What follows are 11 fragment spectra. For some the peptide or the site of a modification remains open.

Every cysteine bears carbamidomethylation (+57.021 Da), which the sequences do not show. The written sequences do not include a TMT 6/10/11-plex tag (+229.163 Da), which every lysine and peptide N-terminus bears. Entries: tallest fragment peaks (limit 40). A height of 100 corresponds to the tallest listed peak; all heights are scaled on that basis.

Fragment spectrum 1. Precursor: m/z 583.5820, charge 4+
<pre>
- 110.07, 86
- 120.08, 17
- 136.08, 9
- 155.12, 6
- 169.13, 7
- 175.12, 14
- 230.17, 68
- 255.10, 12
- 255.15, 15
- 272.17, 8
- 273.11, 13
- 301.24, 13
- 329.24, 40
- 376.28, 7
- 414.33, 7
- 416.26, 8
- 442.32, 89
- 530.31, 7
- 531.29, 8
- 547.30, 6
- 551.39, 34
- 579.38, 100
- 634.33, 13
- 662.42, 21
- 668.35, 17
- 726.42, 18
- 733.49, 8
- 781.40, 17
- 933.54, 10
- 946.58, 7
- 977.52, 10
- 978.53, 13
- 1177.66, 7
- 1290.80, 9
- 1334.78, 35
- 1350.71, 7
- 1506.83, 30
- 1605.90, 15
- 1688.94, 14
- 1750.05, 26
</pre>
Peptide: VLHM[Oxidation]VGDKPVFSFQPR - 0.99
Fragment annotation: 579.38 -> b3, 442.32 -> b2, 110.07 -> imm. H, 230.17 -> whole tag, 329.24 -> b1, 1334.78 -> y9, 551.39 -> a3, 1506.83 -> y11, 662.42 -> b4-CH4SO, 726.42 -> b4, 120.08 -> imm. F, 781.40 -> y6, 1605.90 -> y12, 255.15 -> y2-NH3, 1688.94 -> y13-CH4SO, 175.12 -> y1, 301.24 -> a1, 634.33 -> y5, 977.52 -> y8, 933.54 -> b7-CH4SO, 1290.80 -> b8-CH4SO, 272.17 -> y2, 530.31 -> int GDK, 414.33 -> a2, 547.30 -> y4

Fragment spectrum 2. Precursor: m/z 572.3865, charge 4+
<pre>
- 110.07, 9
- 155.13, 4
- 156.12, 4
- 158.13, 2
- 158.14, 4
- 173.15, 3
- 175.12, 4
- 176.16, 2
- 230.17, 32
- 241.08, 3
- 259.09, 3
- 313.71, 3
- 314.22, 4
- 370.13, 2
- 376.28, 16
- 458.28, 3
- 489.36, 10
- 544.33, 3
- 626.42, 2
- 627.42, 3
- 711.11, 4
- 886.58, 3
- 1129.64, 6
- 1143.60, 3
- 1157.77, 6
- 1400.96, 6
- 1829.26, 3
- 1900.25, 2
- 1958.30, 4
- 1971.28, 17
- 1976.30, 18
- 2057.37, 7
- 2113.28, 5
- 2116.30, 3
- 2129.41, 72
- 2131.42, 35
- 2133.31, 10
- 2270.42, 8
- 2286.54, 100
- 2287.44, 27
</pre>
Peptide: VEAKPKKAAAK - 0.90
Fragment annotation: 2286.54 -> parent, 230.17 -> whole tag, 376.28 -> y1, 1400.96 -> y7, 1958.30 -> y10, 886.58 -> b4, 1829.26 -> y9, 458.28 -> b2

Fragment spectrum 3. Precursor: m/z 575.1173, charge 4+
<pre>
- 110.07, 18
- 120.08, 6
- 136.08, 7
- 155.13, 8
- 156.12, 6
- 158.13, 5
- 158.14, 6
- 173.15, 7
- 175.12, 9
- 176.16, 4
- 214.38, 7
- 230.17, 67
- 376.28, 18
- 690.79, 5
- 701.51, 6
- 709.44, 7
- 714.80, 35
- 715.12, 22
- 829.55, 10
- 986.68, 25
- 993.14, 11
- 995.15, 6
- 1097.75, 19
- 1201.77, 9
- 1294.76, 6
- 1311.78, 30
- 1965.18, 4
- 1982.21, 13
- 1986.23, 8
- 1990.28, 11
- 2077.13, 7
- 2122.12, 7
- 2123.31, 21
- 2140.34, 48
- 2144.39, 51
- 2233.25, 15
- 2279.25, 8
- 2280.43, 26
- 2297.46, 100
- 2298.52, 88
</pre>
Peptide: KRPLENDGPVKK - 0.60; something else - 0.40
Fragment annotation: 2297.46 -> parent, 230.17 -> whole tag, 1311.78 -> b7, 986.68 -> y5, 376.28 -> y1, 1294.76 -> b7-NH3

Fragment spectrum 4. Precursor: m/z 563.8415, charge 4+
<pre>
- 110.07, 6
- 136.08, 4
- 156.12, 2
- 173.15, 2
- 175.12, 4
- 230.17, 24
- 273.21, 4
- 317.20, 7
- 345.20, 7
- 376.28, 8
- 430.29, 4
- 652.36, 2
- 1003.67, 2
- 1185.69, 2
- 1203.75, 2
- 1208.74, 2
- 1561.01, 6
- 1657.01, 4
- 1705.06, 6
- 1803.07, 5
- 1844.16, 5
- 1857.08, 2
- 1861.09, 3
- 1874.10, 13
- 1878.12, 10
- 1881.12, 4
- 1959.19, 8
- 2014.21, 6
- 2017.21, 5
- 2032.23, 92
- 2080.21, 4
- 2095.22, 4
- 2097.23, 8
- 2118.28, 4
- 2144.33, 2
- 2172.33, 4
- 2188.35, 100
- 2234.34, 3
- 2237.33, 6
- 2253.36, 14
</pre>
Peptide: DLM[Oxidation]SKAEKNGVK - 0.90
Fragment annotation: 230.17 -> whole tag, 376.28 -> y1, 317.20 -> a1, 345.20 -> b1, 1561.01 -> y8, 1844.16 -> y11-CH4SO, 430.29 -> a2, 1003.67 -> y5, 1185.69 -> b7-CH4SO, 1203.75 -> y7

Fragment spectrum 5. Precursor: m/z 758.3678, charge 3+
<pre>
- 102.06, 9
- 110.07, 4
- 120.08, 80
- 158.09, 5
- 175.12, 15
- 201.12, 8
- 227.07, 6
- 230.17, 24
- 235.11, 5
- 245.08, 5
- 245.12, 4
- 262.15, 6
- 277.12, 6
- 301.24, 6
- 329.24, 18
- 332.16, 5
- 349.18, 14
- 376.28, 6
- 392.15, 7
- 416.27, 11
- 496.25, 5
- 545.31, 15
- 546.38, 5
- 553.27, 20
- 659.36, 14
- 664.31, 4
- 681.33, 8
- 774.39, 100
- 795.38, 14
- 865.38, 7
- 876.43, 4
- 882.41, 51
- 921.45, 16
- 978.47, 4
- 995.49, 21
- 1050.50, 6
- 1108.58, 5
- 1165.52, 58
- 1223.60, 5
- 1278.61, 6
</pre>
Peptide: VSENDFEDLLSNQGFSSR - 0.99
Fragment annotation: 774.39 -> b5, 120.08 -> imm. F, 1165.52 -> b8, 882.41 -> y8, 230.17 -> whole tag, 995.49 -> y9, 553.27 -> y5, 329.24 -> b1, 921.45 -> b6, 175.12 -> y1, 545.31 -> b3, 659.36 -> b4, 795.38 -> y7, 349.18 -> y3, 416.27 -> b2, 102.06 -> imm. E, 681.33 -> y6, 201.12 -> int LS, 865.38 -> y8-NH3, 392.15 -> int DFE, 277.12 -> int FE, 262.15 -> y2, 1278.61 -> b9, 1050.50 -> b7, 227.07 -> int ED-H2O, 301.24 -> a1, 158.09 -> y1-NH3, 332.16 -> y3-NH3, 1223.60 -> y11, 235.11 -> int FS, 245.08 -> int ED, 496.25 -> y4, 1108.58 -> y10, 664.31 -> y6-NH3, 978.47 -> y9-NH3, 245.12 -> y2-NH3

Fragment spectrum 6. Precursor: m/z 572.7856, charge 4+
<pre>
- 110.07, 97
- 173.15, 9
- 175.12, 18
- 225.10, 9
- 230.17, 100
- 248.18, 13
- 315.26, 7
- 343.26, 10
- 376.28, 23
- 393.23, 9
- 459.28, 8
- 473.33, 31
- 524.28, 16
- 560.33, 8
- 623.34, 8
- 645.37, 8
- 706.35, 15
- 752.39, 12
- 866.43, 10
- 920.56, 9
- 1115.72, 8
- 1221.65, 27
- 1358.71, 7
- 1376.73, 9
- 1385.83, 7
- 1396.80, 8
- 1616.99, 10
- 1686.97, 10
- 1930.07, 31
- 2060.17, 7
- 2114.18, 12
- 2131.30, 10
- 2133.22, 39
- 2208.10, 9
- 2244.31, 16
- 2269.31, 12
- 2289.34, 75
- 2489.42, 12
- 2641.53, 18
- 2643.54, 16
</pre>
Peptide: YMVENHGEDYKAM[Oxidation]AR - 0.90
Fragment annotation: 230.17 -> whole tag, 110.07 -> imm. H, 1221.65 -> y9-CH4SO, 175.12 -> y1, 524.28 -> b2, 752.39 -> b4, 866.43 -> b5, 393.23 -> b1, 920.56 -> y6-CH4SO, 623.34 -> b3, 1358.71 -> y10-CH4SO

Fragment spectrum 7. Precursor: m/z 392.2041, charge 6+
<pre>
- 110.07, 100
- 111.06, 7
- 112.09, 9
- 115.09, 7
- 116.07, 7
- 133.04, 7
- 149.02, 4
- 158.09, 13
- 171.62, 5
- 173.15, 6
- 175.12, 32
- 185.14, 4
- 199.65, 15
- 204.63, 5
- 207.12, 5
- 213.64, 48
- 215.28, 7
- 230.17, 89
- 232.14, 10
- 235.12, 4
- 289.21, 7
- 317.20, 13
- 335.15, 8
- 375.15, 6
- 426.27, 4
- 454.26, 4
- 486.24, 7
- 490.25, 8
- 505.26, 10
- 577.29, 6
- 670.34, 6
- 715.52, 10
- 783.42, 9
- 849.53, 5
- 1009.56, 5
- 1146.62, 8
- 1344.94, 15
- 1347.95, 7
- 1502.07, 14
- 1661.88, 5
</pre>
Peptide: SHTDERPHKCHLCGR - 0.90
Fragment annotation: 110.07 -> imm. H, 230.17 -> whole tag, 175.12 -> y1, 317.20 -> b1, 158.09 -> y1-NH3, 232.14 -> y2, 505.26 -> y4, 112.09 -> imm. R-NH3, 133.04 -> imm. C(cam), 289.21 -> a1, 670.34 -> b4, 375.15 -> y3-NH3, 426.27 -> a2, 454.26 -> b2

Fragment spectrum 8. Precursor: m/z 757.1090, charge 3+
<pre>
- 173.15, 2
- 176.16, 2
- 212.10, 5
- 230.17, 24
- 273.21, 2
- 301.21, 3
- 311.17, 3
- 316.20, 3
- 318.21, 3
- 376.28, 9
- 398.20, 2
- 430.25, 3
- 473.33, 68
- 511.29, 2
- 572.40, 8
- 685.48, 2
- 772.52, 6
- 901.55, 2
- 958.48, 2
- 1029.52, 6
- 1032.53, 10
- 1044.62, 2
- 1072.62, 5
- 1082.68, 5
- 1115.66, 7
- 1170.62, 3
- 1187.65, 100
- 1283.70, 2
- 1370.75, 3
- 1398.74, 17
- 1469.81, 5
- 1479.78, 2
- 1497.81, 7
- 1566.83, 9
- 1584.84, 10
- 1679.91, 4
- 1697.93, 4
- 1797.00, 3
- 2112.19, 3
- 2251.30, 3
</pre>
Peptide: AENKGNDPNVSLVPK - 0.99
Fragment annotation: 1187.65 -> b7, 473.33 -> y2, 230.17 -> whole tag, 1398.74 -> b9, 1584.84 -> b11, 376.28 -> y1, 1566.83 -> b11-H2O, 572.40 -> y3, 1497.81 -> b10, 772.52 -> y5, 1082.68 -> y8, 1072.62 -> b6, 1469.81 -> a10, 212.10 -> int PN, 1679.91 -> b12-H2O, 1697.93 -> b12, 1170.62 -> b7-NH3, 1370.75 -> a9, 311.17 -> int PNV, 301.21 -> b1, 430.25 -> b2, 1797.00 -> b13, 901.55 -> b4, 685.48 -> y4, 273.21 -> a1, 398.20 -> int PNVS, 511.29 -> int PNVSL, 1044.62 -> a6

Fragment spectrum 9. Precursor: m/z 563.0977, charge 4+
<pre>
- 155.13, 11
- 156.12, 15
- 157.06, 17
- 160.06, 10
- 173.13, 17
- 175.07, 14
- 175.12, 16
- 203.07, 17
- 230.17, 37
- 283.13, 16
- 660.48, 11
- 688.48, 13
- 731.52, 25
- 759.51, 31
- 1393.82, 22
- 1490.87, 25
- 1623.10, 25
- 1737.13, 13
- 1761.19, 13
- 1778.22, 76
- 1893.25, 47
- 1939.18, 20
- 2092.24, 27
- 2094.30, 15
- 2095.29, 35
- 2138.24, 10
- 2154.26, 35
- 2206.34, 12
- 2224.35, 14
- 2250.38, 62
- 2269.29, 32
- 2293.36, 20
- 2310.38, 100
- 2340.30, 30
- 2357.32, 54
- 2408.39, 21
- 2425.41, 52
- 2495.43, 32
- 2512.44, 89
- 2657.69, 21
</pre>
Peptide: KTAPPGSAVGKQPAPR - 0.90
Fragment annotation: 230.17 -> whole tag, 759.51 -> b3, 731.52 -> a3, 1490.87 -> y13, 1393.82 -> y12, 175.12 -> y1, 688.48 -> b2, 660.48 -> a2

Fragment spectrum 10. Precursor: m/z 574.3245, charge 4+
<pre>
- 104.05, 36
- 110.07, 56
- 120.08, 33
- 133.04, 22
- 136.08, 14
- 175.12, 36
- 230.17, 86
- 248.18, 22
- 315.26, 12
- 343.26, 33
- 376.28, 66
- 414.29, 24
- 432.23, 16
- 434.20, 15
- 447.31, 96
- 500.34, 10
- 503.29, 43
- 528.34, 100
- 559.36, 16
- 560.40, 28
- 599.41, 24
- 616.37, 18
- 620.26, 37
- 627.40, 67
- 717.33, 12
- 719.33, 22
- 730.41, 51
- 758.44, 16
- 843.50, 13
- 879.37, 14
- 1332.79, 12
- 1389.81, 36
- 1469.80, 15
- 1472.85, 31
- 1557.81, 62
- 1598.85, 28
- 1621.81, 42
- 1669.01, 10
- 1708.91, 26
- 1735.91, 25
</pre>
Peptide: LANVMM[Oxidation]GPYRQDLLAK - 0.95
Fragment annotation: 528.34 -> b3, 447.31 -> y2, 230.17 -> whole tag, 627.40 -> b4, 376.28 -> y1, 1557.81 -> b12-CH4SO, 1621.81 -> b12, 1389.81 -> y10, 104.05 -> imm. M, 343.26 -> b1, 1472.85 -> y11-CH4SO, 560.40 -> y3, 599.41 -> a4, 414.29 -> b2, 758.44 -> b5, 136.08 -> imm. Y, 1332.79 -> y9, 315.26 -> a1, 500.34 -> a3

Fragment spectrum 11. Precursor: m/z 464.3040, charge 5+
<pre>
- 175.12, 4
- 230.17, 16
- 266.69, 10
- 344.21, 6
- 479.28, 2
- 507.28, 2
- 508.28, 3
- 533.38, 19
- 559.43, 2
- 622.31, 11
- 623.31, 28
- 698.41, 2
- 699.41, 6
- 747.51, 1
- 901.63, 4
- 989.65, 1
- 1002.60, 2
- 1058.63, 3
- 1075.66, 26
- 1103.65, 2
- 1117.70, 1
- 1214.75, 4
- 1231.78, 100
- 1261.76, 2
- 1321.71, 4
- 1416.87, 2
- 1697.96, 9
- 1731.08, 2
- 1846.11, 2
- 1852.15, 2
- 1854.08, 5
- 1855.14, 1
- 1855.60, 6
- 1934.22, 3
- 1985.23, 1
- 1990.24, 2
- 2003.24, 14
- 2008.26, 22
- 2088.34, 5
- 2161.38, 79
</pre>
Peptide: KAASGEGKPKAK - 0.90
Fragment annotation: 230.17 -> whole tag, 901.63 -> y4, 1731.08 -> y11, 1002.60 -> b6, 559.43 -> a1, 1416.87 -> b8

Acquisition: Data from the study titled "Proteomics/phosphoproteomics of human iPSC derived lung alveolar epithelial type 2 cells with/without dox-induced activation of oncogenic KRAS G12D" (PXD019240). The sample was prepared from Homo sapiens. The proteins had been digested by trypsin. MS used: Q Exactive HF-X. Charge deconvolution was applied to those fragments whose charge was readable.